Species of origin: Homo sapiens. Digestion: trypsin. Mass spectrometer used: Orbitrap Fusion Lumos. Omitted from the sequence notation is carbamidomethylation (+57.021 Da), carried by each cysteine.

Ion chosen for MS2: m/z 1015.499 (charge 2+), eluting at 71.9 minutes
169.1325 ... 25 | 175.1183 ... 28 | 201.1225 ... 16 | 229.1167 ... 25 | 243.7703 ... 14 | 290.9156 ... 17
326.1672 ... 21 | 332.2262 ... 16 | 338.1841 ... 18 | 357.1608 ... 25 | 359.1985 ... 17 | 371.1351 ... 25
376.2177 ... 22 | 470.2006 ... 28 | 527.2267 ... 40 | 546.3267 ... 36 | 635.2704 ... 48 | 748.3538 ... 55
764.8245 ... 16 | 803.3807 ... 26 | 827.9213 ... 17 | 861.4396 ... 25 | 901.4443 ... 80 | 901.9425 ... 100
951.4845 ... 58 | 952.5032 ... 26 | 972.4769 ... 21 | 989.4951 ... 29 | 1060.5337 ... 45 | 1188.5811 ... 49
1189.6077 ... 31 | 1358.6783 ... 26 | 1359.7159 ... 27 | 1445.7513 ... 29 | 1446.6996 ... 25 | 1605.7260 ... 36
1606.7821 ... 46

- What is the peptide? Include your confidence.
  1. VEPVCSGLQAQILHCYR | 99%

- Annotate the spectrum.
  175.1183 y1
338.1841 y2
635.2704 y4
748.3538 y5
861.4396 y6
989.4951 y7
1060.5337 y8
1188.5811 y9
1358.6783 y11
803.3807 y13^2+
901.4443 y15^2+
229.1167 b2
326.1672 b3
972.4769 y7-NH3
201.1225 a2
357.1608 int PVC
901.9425 y15^2+ isotope

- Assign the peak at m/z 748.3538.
  m/z: 748.3538 | Ion: y5 | Description: the last 5 residues (LHCYR), charge 1+

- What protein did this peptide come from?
  MICOS complex subunit MIC25 (CHCHD6, Q9BRQ6), residues 193 to 209.

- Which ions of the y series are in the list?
  y1, y2, y4, y5, y6, y7, y8, y9, y11, y13 and y15.